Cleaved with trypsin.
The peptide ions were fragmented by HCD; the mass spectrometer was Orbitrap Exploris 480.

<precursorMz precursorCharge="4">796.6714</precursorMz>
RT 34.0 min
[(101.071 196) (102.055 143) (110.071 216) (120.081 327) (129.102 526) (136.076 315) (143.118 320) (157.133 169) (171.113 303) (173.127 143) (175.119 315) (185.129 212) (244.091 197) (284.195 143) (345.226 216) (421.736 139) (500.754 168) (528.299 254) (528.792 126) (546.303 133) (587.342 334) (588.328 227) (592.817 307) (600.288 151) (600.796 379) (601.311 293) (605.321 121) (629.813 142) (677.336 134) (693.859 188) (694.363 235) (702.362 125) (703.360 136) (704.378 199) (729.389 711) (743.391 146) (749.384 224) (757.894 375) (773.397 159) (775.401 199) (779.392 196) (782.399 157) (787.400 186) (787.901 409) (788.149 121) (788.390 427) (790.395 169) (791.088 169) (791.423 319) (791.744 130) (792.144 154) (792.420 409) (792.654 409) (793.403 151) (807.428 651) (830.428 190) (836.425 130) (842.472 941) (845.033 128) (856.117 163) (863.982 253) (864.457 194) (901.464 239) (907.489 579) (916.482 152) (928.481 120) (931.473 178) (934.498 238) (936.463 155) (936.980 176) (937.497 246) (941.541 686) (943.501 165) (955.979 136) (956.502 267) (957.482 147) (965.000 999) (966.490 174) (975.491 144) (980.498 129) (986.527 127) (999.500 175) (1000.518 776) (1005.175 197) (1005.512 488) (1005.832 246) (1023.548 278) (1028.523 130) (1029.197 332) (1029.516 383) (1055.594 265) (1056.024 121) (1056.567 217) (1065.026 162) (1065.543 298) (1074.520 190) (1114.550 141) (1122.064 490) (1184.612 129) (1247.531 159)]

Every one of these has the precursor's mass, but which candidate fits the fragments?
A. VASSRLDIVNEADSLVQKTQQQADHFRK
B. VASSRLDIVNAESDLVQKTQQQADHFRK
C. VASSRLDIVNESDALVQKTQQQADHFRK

The answer is VASSRLDIVNEADSLVQKTQQQADHFRK, option A.

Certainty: confident, 99%
Peak labels: 587.342 -> y_4, 702.362 -> y_5, 773.397 -> y_6, 901.464 -> y_7, 1029.516 -> y_8, 629.813 -> y_10++, 693.859 -> y_11++, 757.894 -> y_12++, 807.428 -> y_13++, 863.982 -> y_14++, 907.489 -> y_15++, 605.321 -> y_15+++, 965.000 -> y_16++, 1000.518 -> y_17++, 1065.026 -> y_18++, 1122.064 -> y_19++, 1005.175 -> y_26+++, 171.113 -> b_2, 729.389 -> b_7, 842.472 -> b_8, 421.736 -> b_8++, 941.541 -> b_9, 1055.594 -> b_10, 528.299 -> b_10++, 1184.612 -> b_11, 592.817 -> b_11++, 129.102 -> y_1-H2O, 749.384 -> y_12-NH3++, 955.979 -> y_16-H2O++, 956.502 -> y_16-NH3++, 1056.024 -> y_18-H2O++, 677.336 -> b_13-NH3++, 1005.512 -> b_19-NH3++, 143.118 -> a_2, 792.420 -> p-NH3++++, 244.091 -> int. NE, 101.071 -> Q immonium, 102.055 -> E immonium, 110.071 -> H immonium, 120.081 -> F immonium, 694.363 -> y_11++ iso1